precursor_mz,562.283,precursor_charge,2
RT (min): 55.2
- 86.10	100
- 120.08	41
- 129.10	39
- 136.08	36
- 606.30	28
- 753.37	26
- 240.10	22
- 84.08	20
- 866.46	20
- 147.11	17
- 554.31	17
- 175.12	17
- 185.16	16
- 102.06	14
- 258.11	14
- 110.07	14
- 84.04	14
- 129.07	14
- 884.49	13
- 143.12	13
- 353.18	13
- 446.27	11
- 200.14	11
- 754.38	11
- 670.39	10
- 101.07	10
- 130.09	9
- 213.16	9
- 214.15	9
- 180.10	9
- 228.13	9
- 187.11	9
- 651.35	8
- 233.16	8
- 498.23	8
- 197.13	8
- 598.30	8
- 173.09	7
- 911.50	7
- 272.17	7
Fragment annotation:
  175.12 y1 +R
  446.27 y4 +SLA
  606.30 y5 +C[Carbamidomethyl]
  753.37 y6 +F
  866.46 y7 +L
  258.11 b2 +EQ
  240.10 b2-H2O
  353.18 b3-H2O
  102.06 a1
  84.04 immonium E-H2O
  86.10 immonium L/I
  101.07 immonium Q
  120.08 immonium F
Peptide: EQLFC[Carbamidomethyl]SLAR (confidence 0.99)
Elemental formula: C48H78N14O15S | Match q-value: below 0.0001 | Taxon: Nasonia vitripennis | Precursor neutral mass: 1122.551 Da | Residues the ladder does not order: E1-Q2, S6-A8

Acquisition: Derived from Nasonia vitripennis. Protein digestion was performed with trypsin. What were the spectra measured on? Q Exactive HF.